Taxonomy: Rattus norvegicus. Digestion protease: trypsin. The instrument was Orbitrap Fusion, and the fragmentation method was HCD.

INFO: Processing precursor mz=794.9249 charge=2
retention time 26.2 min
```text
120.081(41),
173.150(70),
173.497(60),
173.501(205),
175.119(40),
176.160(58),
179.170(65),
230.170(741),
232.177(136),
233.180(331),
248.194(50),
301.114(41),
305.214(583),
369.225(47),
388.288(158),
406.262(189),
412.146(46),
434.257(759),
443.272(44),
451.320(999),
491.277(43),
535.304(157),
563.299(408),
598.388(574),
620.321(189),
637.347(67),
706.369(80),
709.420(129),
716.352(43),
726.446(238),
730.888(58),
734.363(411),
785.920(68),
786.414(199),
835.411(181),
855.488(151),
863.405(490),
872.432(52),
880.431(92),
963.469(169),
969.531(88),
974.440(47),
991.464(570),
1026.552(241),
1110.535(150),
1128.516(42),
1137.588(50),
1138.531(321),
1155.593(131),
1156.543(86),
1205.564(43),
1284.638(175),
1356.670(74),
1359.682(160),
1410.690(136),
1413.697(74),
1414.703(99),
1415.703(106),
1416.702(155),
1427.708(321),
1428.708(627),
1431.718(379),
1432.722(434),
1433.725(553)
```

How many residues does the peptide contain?
Peptide length = 8 residues.

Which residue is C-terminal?
K, lysine.

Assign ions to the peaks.
451.320 (y1); 434.257 (b1); 305.214 (intact tag); 598.388 (y2); 991.464 (b6); 863.405 (b5); 734.363 (b4); 563.299 (b2); 1138.531 (b7); 1026.552 (y6); 726.446 (y3); 786.414 (precursor-NH3++); 406.262 (a1); 620.321 (b3); 835.411 (a5); 963.469 (a6); 535.304 (a2); 855.488 (y4); 1110.535 (a7); 1155.593 (y7); 709.420 (y3-NH3); 969.531 (y5); 706.369 (a4); 785.920 (precursor-H2O++); 1137.588 (y7-H2O); 974.440 (b6-NH3); 716.352 (b4-H2O); 301.114 (internal EGN); 120.081 (Imm-F)

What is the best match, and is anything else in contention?
- (+304.21)-EEGNEQFK(+304.21): 0.99

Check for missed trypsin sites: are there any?
No missed cleavages.

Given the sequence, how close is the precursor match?
Taking 794.9268 as the calculated m/z, the error equals -2.3 ppm.